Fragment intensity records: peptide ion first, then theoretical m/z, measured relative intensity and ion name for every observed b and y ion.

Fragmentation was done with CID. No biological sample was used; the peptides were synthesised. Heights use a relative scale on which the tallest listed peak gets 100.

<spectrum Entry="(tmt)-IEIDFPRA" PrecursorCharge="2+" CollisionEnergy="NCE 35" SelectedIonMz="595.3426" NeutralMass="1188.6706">
<masses>700.408 490.277 550.819 847.431 472.297 343.209 718.388 585.381</masses>
<heights>100.0 94.0 16.0 12.0 9.0 7.0 4.0 2.0</heights>
<label>"b4" "y4" "b7²⁺" "y7" "b2" "y3" "y6" "b3"</label>
</spectrum>

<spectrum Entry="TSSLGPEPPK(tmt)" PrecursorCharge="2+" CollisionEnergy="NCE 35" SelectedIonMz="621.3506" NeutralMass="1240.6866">
<masses>570.381 796.477 853.498 672.320 398.742 483.795 527.311 427.253 376.276 446.225 473.328 389.203 769.373 276.119 699.424 543.277</masses>
<heights>100.0 53.0 32.0 27.0 23.0 23.0 21.0 19.0 12.0 9.0 9.0 5.0 5.0 3.0 3.0 1.0</heights>
<label>"y3" "y5" "y6" "b7" "y5²⁺" "y7²⁺" "y8²⁺" "y6²⁺" "y1" "b5" "y2" "b4" "b8" "b3" "y4" "b6"</label>
</spectrum>

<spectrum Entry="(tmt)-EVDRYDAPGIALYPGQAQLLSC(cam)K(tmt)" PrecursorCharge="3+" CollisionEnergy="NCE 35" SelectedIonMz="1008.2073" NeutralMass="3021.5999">
<masses>846.943 765.412 1330.735 708.870 973.043 665.871 504.253 1332.704 988.010 977.565 623.338 736.422 1144.100 849.507 1200.642 673.351 1692.879 1048.602 1087.558 1078.537 1493.798 573.308 747.403 895.470 1225.657 536.306 1233.682 1529.816 376.276 1345.695 616.809 923.980 1023.528 617.345 1232.611 539.772 803.945 1176.661 1416.732 729.409 839.463 1147.606 1244.158 1606.882 1677.920 446.740 892.473 1324.173 359.213 365.208 458.281 588.298 896.005 1283.170</masses>
<heights>100.0 78.0 65.0 47.0 40.0 39.0 36.0 28.0 26.0 24.0 21.0 19.0 19.0 18.0 17.0 16.0 16.0 13.0 13.0 12.0 12.0 11.0 11.0 10.0 10.0 8.0 8.0 8.0 7.0 7.0 6.0 6.0 6.0 5.0 5.0 4.0 4.0 4.0 4.0 3.0 3.0 3.0 3.0 3.0 3.0 2.0 2.0 2.0 1.0 1.0 1.0 1.0 1.0 1.0</heights>
<label>"b13²⁺" "b12²⁺" "y10" "b11²⁺" "y16²⁺" "y10²⁺" "b6²⁺" "y22²⁺" "b16²⁺" "y6" "y3" "y4" "b19²⁺" "y5" "b20²⁺" "b10²⁺" "b13" "y7" "b18²⁺" "b7" "y11" "b3" "y11²⁺" "b14²⁺" "y20²⁺" "y2" "y9" "b12" "y1" "b10" "b9²⁺" "b15²⁺" "b17²⁺" "y9²⁺" "b9" "b7²⁺" "y12²⁺" "y8" "b11" "b4" "y13²⁺" "y19²⁺" "b21²⁺" "y12" "y13" "b5²⁺" "b5" "b22²⁺" "b1" "b4²⁺" "b2" "b8²⁺" "y14²⁺" "y21²⁺"</label>
</spectrum>

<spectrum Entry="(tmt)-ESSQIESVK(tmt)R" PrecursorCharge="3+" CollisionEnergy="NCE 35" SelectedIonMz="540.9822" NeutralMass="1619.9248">
<masses>359.742 723.914 631.445 661.335 903.462 774.419 175.119 718.477 359.213 480.806 588.351 446.245 532.377 533.277 424.264 316.226 544.835 847.520 990.494 960.604 1088.662 1089.562</masses>
<heights>100.0 89.0 50.0 43.0 35.0 19.0 17.0 15.0 14.0 10.0 9.0 8.0 8.0 8.0 6.0 5.0 4.0 4.0 4.0 2.0 2.0 2.0</heights>
<label>"y4²⁺" "b9²⁺" "y3" "b4" "b6" "b5" "y1" "y4" "b1" "y6²⁺" "y8²⁺" "b2" "y2" "b3" "y5²⁺" "y3²⁺" "y7²⁺" "y5" "b7" "y6" "y7" "b8"</label>
</spectrum>

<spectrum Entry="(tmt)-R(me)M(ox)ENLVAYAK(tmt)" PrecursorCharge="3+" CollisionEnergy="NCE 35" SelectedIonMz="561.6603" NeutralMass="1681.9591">
<masses>681.413 537.302 447.313 610.376 501.784 376.276 452.250 618.834 654.353 780.482 338.686 395.708 547.322 305.692 903.492 1073.598 1002.560 1007.609 504.308 893.566 390.744 400.287 790.408 341.210 676.365</masses>
<heights>100.0 89.0 68.0 67.0 61.0 45.0 37.0 32.0 20.0 15.0 9.0 9.0 9.0 7.0 5.0 5.0 4.0 4.0 3.0 3.0 2.0 2.0 2.0 1.0 1.0</heights>
<label>"y4" "b7²⁺" "y2" "y3" "b6²⁺" "y1" "b5²⁺" "b8²⁺" "b9²⁺" "y5" "b3²⁺" "b4²⁺" "b2" "y3²⁺" "b5" "b7" "b6" "y7" "y7²⁺" "y6" "y5²⁺" "b1" "b4" "y4²⁺" "b3"</label>
</spectrum>

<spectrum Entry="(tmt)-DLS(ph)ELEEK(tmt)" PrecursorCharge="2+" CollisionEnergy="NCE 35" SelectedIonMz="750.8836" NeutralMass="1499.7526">
<masses>376.276 505.318 634.361 876.488 345.197 458.281 996.449 1125.491 867.406 1156.570 578.789 625.280 1043.486 374.226 522.247 754.322</masses>
<heights>100.0 54.0 49.0 49.0 41.0 29.0 27.0 24.0 22.0 17.0 15.0 15.0 12.0 5.0 5.0 3.0</heights>
<label>"y1" "y2" "y3" "y5" "b1" "b2" "b6" "b7" "b5" "y7" "y7²⁺" "b3" "y6" "y4²⁺" "y6²⁺" "b4"</label>
</spectrum>

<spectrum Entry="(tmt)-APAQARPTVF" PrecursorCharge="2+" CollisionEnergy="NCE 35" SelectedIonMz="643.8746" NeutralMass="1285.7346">
<masses>986.542 301.207 412.751 561.335 597.356 511.801 668.393 463.255 469.297 824.494 398.260 690.393 493.775 818.452 889.489 619.356 265.155</masses>
<heights>100.0 34.0 27.0 22.0 11.0 10.0 7.0 5.0 5.0 5.0 4.0 4.0 3.0 3.0 3.0 2.0 1.0</heights>
<label>"y9" "b1" "b6²⁺" "b9²⁺" "b4" "b8²⁺" "b5" "y4" "b3" "b6" "b2" "y6" "y9²⁺" "y7" "y8" "y5" "y2"</label>
</spectrum>